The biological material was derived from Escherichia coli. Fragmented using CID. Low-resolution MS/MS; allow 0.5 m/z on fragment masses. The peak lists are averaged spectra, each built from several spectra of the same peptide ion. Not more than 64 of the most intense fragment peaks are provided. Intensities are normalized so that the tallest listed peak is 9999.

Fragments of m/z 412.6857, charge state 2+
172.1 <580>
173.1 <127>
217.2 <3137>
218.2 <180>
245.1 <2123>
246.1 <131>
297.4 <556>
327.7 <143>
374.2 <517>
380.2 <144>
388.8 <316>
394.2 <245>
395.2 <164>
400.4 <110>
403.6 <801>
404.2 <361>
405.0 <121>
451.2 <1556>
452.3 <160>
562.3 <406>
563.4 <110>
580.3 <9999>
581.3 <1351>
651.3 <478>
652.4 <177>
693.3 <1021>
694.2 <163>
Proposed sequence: MIEGSC[Carbamidomethyl]K
Probability correct: 99%
Modified residues: carbamidomethylation on C6
Formula: C32H57N9O12S2
Monoisotopic mass: 823.3568 Da
Cleavages seen: 4 of 6
Order taken from the database: S5-K7
Labelled peaks: a2+ at 217.2, b2+ at 245.1, b3+ at 374.2, y3+ at 394.2, parent-H2O++ at 403.6, y4+ at 451.2, y4+ iso1 at 452.3, y5-H2O+ at 562.3, y5-H2O+ iso1 at 563.4, y5+ at 580.3, y5+ iso1 at 581.3, y6+ at 693.3, y6+ iso1 at 694.2